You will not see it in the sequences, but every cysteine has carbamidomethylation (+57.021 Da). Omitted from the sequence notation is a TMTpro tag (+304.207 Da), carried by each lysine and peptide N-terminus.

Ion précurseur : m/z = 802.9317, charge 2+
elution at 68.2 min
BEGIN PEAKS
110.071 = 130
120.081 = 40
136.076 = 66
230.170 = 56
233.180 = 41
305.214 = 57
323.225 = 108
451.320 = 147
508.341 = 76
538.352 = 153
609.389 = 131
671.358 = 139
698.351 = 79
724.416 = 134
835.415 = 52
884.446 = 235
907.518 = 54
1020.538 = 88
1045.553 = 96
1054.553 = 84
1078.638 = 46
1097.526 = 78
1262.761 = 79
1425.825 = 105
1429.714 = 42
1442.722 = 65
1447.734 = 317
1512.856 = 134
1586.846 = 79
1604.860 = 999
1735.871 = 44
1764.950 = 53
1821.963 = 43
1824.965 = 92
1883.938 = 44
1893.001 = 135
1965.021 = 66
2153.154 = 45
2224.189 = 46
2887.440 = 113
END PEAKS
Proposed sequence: MFDLNGDGK, fairly high
Elemental formula: C58[13C]14H115N13[15N]4O21S; Theoretical neutral mass: 1603.8525 Da; Measured neutral mass: 1603.849 Da; Order not fixed by the main ion series: M1-D3, L4-D7
What each peak is:
imm. F: 120.081
intact tag: 305.214
y1+: 451.320
y2+: 508.341
b3+: 698.351
y6+: 907.518
b7+: 1097.526
p+: 1604.860

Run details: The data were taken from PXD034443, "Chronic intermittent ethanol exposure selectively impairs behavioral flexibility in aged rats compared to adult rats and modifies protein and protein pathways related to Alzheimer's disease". The specimen is from Rattus norvegicus. Recorded for this sample: material: hippocampus; time: aged (70 weeks old at start); tmt mix: ethanol gavage and water gavage rats; fraction: 8. Enzyme: trypsin. Spectrometer: Q Exactive HF.